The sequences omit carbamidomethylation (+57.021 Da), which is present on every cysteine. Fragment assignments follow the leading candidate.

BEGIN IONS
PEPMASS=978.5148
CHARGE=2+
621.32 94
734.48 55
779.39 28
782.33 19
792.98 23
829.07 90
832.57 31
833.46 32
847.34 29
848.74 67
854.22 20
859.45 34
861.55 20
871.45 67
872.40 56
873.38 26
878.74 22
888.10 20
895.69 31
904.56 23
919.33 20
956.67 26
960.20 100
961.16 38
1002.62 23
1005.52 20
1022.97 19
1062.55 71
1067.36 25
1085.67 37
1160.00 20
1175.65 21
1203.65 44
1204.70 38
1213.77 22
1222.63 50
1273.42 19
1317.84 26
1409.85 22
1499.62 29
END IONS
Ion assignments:
621.32: y5
734.48: y6
833.46: y7
904.56: y8
1005.52: y9
1062.55: y10
1175.65: y11
1222.63: b13
1409.85: y13
Proposed peptide: FPTGGSSFLGTAVLPTTFR, good
Modified residues: none
Molecular formula: C91H138N22O26
Theoretical neutral mass: 1955.0153 Da
Backbone bonds with an ion: 8 of 18
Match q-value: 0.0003
Species: Ceratopteris richardii
Observed mass: 1955.015 Da
Order not shown by the fragments: F1-S6, S7-F8, P15-R19

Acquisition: Sample from Ceratopteris richardii. Sample details: run type: fraction series; material: frond extract; extract: native extract, size exclusion chromatography. The enzyme used for digestion was trypsin. The data come from Orbitrap Fusion. The fragment scans are low resolution (about ±0.5 m/z).